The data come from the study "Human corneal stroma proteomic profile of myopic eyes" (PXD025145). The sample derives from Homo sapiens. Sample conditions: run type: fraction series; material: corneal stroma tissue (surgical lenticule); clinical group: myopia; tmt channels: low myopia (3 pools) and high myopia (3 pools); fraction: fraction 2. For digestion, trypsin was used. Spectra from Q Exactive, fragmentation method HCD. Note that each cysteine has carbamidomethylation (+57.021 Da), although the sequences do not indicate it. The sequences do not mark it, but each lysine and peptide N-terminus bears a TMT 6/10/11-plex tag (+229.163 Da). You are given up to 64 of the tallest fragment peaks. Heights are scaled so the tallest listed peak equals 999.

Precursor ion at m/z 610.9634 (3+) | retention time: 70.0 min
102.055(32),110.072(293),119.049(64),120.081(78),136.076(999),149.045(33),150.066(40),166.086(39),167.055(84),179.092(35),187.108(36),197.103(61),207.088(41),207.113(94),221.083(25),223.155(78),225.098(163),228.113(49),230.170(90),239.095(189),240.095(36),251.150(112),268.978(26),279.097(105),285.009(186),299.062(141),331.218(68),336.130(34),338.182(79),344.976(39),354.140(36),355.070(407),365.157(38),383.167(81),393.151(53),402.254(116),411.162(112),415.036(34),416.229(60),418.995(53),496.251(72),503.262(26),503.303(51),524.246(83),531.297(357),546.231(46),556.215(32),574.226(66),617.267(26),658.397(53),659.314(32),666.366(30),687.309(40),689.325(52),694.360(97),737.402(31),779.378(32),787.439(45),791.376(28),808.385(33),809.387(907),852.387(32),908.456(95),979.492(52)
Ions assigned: {"166.086": "y1", "416.229": "y3", "503.262": "y4", "689.325": "y6", "852.387": "y7", "331.218": "b1", "402.254": "b2", "531.297": "b3", "694.360": "b4", "809.387": "b5", "908.456": "b6", "979.492": "b7", "791.376": "b5-H2O", "503.303": "a3", "666.366": "a4", "197.103": "int SH-CO", "207.088": "int SH-H2O", "223.155": "int HL-CO", "225.098": "int SH", "251.150": "int HL", "279.097": "int YD", "336.130": "int ESH-H2O", "338.182": "int SHL", "354.140": "int ESH", "411.162": "int GESH", "102.055": "imm. E", "110.072": "imm. H", "120.081": "imm. F", "136.076": "imm. Y", "230.170": "intact tag"}
Top hit: TAEYDVAYGESHLF (very strong)
Mods: only the fixed ones
Elemental formula: C81[13C]4H120N17[15N]O27
Error: +0.5 ppm
Matched intensity: 65%
Bond coverage: 11 of 13
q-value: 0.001
Source protein: Collagen alpha-1(VI) chain (COL6A1, P12109)
Location: 991-1004
Taxon: Homo sapiens
Observed mass: 1829.868 Da
Peptide ends: one end was not made by the enzyme
Residues the ladder does not order: G9-E10, H12-L13